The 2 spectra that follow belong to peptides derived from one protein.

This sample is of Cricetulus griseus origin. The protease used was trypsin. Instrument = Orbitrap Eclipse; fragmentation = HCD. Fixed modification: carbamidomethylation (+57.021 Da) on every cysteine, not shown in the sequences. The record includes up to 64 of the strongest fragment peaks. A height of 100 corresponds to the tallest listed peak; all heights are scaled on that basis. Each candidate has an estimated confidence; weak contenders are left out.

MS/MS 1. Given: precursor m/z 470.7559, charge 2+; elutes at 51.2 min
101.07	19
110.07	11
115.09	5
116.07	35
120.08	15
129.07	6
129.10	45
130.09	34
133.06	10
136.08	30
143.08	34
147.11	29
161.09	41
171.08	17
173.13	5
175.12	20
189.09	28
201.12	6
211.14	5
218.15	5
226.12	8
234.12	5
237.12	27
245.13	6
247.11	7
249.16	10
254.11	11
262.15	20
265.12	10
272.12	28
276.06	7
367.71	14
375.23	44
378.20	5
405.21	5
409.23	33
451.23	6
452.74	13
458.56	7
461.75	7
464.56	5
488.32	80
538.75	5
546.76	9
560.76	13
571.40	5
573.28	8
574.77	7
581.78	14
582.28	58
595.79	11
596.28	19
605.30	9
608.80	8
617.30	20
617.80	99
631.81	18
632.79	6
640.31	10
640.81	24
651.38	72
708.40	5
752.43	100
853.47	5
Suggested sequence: STTYLLSR - very strong
Ions assigned:
- 175.12: y1
- 262.15: y2
- 375.23: y3
- 488.32: y4
- 651.38: y5
- 752.43: y6
- 853.47: y7
- 189.09: b2
- 245.13: y2-NH3
- 367.71: y6-H2O(2+)
- 171.08: b2-H2O
- 272.12: b3-H2O
- 161.09: a2
- 461.75: prec-H2O(2+)
- 378.20: internal TYL
- 136.08: Y immonium

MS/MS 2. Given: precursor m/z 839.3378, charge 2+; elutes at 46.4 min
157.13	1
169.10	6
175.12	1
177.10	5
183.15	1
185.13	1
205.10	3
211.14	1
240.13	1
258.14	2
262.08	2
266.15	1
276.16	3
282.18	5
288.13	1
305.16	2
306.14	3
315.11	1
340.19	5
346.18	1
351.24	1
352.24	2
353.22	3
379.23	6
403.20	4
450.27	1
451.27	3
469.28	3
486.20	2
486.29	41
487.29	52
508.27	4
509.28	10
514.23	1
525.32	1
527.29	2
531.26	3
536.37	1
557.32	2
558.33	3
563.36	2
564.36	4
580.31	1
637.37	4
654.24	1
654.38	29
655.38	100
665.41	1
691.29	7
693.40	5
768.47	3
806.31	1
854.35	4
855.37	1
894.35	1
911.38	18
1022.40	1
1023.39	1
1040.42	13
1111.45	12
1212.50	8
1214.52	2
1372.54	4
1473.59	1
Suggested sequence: GFTCTAEGYCQGGNR - very strong
Ions assigned:
- 175.12: y1
- 346.18: y3
- 403.20: y4
- 531.26: y5
- 691.29: y6
- 854.35: y7
- 911.38: y8
- 1040.42: y9
- 1111.45: y10
- 1212.50: y11
- 1372.54: y12
- 1473.59: y13
- 205.10: b2
- 306.14: b3
- 514.23: y5-NH3
- 894.35: y8-NH3
- 1022.40: y9-H2O
- 1023.39: y9-NH3
- 288.13: b3-H2O
- 806.31: b8-H2O
- 177.10: a2

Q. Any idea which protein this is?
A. Progranulin (Grn, A0A8C2QF35).

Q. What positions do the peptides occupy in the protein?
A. STTYLLSR (277-284), GFTCTAEGYCQGGNR (421-435).

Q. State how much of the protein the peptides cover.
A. A total of 23 of 605 residues (4%).